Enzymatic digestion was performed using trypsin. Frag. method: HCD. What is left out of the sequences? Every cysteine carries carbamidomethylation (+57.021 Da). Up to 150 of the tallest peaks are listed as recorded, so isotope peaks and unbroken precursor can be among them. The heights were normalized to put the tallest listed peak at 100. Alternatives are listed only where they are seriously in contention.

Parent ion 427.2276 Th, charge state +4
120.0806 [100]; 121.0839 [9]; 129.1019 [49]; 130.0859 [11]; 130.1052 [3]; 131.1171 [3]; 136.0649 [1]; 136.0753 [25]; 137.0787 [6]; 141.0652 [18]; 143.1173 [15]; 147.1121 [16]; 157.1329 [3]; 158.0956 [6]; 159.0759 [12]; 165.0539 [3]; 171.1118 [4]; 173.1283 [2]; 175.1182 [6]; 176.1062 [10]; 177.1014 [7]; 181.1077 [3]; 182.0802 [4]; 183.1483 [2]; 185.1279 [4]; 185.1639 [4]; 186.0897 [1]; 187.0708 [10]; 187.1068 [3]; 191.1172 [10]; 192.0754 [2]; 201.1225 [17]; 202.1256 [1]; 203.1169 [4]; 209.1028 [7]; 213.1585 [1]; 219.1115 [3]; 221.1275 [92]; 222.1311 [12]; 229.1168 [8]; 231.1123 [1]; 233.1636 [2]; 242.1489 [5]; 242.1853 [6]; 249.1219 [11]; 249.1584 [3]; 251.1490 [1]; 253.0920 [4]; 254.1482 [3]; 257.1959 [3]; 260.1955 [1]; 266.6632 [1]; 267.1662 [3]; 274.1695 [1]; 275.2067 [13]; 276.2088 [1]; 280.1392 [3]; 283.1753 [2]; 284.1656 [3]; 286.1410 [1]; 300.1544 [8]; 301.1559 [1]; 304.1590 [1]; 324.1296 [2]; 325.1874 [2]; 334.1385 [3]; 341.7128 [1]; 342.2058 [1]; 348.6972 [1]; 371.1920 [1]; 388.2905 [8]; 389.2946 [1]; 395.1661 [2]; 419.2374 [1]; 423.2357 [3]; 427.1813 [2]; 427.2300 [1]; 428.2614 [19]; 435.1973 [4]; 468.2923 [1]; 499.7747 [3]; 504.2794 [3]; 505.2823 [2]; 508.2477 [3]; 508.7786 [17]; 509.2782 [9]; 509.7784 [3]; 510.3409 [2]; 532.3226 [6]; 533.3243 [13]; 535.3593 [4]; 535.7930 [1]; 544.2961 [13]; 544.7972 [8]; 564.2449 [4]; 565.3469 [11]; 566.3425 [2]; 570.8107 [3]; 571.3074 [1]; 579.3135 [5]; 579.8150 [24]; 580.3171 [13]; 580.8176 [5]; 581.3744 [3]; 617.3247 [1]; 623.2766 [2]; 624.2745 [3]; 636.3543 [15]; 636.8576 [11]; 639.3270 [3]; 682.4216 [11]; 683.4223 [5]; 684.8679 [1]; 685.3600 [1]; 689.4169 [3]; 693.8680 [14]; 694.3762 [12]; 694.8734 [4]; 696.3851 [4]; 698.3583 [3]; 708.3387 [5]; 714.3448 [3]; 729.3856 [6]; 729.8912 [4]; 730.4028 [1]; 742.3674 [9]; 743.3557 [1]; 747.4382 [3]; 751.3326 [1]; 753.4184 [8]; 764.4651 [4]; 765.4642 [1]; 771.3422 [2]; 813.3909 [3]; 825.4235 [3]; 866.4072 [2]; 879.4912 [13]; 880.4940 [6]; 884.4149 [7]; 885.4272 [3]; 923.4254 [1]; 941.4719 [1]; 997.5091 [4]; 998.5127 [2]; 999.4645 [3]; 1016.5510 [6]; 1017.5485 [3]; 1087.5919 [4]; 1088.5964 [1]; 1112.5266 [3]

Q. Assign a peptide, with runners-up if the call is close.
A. TFADLAAHN[Deamidated]QTFLKK
Chance of being right: 0.95
Other candidates: n/a

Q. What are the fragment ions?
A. 147.1121: y1 | 275.2067: y2 | 388.2905: y3 | 535.3593: y4 | 764.4651: y6 | 879.4912: y7 | 1016.5510: y8 | 508.7786: y8^2 | 1087.5919: y9 | 544.2961: y9^2 | 579.8150: y10^2 | 636.3543: y11^2 | 693.8680: y12^2 | 729.3856: y13^2 | 249.1219: b2 | 129.1019: y1-18 | 130.0859: y1-17 | 257.1959: y2-18 | 747.4382: y6-17 | 499.7747: y8-18^2 | 570.8107: y10-18^2 | 684.8679: y12-18^2 | 685.3600: y12-17^2 | 231.1123: b2-18 | 221.1275: a2 | 427.2300: precursor^4 | 157.1329: int. LA-28 | 159.0759: int. AD-28 | 181.1077: int. AH-28 | 185.1279: int. LA | 187.0708: int. AD | 191.1172: int. FA-28 | 201.1225: int. DL-28 | 209.1028: int. AH | 219.1115: int. FA | 229.1168: int. DL | 242.1853: int. LK | 253.0920: int. HN[Deamidated] | 280.1392: int. AAH | 300.1544: int. ADL | 324.1296: int. AHN[Deamidated] | 334.1385: int. FAD | 371.1920: int. ADLA | 395.1661: int. AAHN[Deamidated] | 120.0806: imm. F | 121.0839: imm. F M+1 | 130.1052: y1-18 M+1 | 202.1256: int. DL-28 M+1 | 222.1311: a2 M+1 | 276.2088: y2 M+1 | 301.1559: int. ADL M+1 | 389.2946: y3 M+1 | 509.2782: y8^2 M+1 | 509.7784: y8^2 M+2 | 544.7972: y9^2 M+1 | 571.3074: y10-18^2 M+1 | 580.3171: y10^2 M+1 | 580.8176: y10^2 M+2 | 636.8576: y11^2 M+1 | 729.8912: y13^2 M+1 | 765.4642: y6 M+1 | 880.4940: y7 M+1 | 1017.5485: y8 M+1 | 1088.5964: y9 M+1

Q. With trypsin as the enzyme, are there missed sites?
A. No cut occurred after K14, so the count is 1.

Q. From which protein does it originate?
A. Collagen alpha-6(VI) chain (COL6A6, A6NMZ7), residues 392 to 406.